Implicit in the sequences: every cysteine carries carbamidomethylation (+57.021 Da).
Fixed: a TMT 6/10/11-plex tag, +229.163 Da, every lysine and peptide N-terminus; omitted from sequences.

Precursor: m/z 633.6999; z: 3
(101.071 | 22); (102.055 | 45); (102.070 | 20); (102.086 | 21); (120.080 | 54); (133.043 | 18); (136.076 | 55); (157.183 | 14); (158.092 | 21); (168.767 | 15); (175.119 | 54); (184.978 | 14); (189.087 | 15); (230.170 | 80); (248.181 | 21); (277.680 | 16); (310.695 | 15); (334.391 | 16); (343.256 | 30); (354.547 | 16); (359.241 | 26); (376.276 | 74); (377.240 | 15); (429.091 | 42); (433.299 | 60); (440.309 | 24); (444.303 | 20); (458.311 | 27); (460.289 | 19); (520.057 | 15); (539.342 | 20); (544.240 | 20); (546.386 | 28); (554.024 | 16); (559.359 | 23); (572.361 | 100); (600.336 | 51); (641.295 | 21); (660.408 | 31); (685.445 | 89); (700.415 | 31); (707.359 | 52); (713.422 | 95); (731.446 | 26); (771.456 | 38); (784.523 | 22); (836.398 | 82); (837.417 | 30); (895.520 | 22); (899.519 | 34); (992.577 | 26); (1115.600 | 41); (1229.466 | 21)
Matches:
1. ITQLVSEQANQVLAR	very strong
Elemental formula: C79[13C]4H144N23[15N]O26 | Theoretical neutral mass: 1898.0788 Da | Precursor neutral mass: 1898.078 Da | Order taken from the database: S6-E7, N10-Q11, L13-A14
Fragment ions: 572.361 = b3, 685.445 = b4, 230.170 = intact tag, 175.119 = y1, 102.055 = Imm-E, 1115.600 = y10, 771.456 = y7, 899.519 = y8, 700.415 = y6, 343.256 = b1, 458.311 = y4, 359.241 = y3, 784.523 = b5, 101.071 = Imm-Q, 158.092 = y1-NH3, 444.303 = b2

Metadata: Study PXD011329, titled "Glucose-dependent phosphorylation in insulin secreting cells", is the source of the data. Species: Rattus norvegicus. RIPA lysis, TCEP reduction, iodoacetamide alkylation, methanol/chloroform precipitation, trypsin/LysC digestion, TMT10plex labelling and pooling, TiO2 phosphopeptide enrichment; nano RP-LC MS/MS on an LTQ Orbitrap Elite with C18 PepMap columns. Experimental condition: strain: INS-1E; material: cell lysate; medium: Krebs-Ringer bicarbonate HEPES buffer; multiplexed conditions: high glucose 16.7 mM and low glucose 2.5 mM at 5, 30 and 60 min. The proteins had been digested by trypsin. The mass spectrometer was LTQ Orbitrap Elite.